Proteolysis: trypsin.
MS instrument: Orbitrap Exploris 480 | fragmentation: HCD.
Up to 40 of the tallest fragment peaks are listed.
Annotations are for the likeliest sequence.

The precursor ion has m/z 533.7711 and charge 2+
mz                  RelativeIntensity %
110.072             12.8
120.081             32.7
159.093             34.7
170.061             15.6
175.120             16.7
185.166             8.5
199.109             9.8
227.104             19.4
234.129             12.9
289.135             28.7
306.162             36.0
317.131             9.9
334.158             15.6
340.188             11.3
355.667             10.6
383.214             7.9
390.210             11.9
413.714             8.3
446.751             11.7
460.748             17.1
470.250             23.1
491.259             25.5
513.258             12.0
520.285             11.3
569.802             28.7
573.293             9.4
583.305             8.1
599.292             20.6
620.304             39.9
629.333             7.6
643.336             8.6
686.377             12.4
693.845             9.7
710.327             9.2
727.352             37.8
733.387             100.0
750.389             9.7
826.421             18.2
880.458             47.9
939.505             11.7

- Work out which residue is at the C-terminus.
  R, that is, arginine.

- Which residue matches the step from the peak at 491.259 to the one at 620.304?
  Gap 129.045: glutamate (E), residue mass 129.043.

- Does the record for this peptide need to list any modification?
  No, none to report.

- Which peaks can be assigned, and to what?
  175.120	y1
390.210	y3
491.259	y4
620.304	y5
733.387	y6
880.458	y7
334.158	b2
306.162	a2
120.081	imm F
159.093	imm W

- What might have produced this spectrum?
  WFLETSQR (prob. 99%)
Probable second peptide in the scan: IGAGHLHPHFAFVDPELVQESHAR, 5+, precursor 533.68. Ions: y4 470.250, y5 599.292, b7 686.377, y6 727.352, y7 826.421, y8 939.505